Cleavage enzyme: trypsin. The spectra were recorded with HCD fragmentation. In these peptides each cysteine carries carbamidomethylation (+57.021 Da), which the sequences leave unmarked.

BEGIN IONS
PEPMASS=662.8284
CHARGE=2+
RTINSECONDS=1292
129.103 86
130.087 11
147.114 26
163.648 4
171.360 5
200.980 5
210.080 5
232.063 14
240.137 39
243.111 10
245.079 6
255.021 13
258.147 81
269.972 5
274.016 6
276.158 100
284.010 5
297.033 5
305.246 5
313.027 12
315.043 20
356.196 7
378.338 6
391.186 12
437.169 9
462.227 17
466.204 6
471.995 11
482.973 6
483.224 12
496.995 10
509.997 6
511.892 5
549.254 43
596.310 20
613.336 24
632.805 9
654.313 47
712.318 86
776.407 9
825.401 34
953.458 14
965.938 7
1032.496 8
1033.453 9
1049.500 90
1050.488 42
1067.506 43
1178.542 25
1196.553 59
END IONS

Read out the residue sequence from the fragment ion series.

Charge 2+ and m/z 662.8284 put the neutral mass of the precursor at 1323.642 Da.

Beginning at water plus a proton (19.018), read the y ions from the C-terminus:
y1 147.114: +128.096 = K
y2 276.158: +129.044 = E
y3 391.186: +115.028 = D
y4 462.227: +71.041 = A
y5 549.254: +87.027 = S
y6 712.318: +163.064 = Y
y7 825.401: +113.083 = L/I
y8 953.458: +128.057 = Q
y9 1067.506: +114.048 = N
y10 1196.553: +129.047 = E
Step from the final y ion to the whole peptide (MH+): 128.10 = K

The b ions, taken from the N-terminus, build up from a proton (1.007):
b2 258.147: +257.140 = possibly E + K, or R + T
b 613.336: +355.189 = unidentified residues
b 776.407: +163.071 = Y
b 1049.500: +273.093 = possibly S + W
b 1178.542: +129.042 = E
Mass difference, last b ion to MH+ minus H2O: 128.10 = K

The peptide comes out as KENQIYSADEK, calculated mass 1323.631 Da. These steps cannot tell L from I.

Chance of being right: 0.99
Peak identities:
129.103	y1-H2O+
130.087	y1-NH3+
147.114	y1+
240.137	b2-H2O+
243.111	int(NQ)
245.079	int(DE)
258.147	b2+
276.158	y2+
356.196	int(NQI)
391.186	y3+
437.169	int(YSAD)
462.227	y4+
483.224	b4-NH3+
549.254	y5+
596.310	b5-NH3+
613.336	b5+
654.313	p-NH3++
712.318	y6+
776.407	b6+
825.401	y7+
953.458	y8+
1049.500	b9+
1050.488	y9-NH3+
1067.506	y9+
1178.542	b10+
1196.553	y10+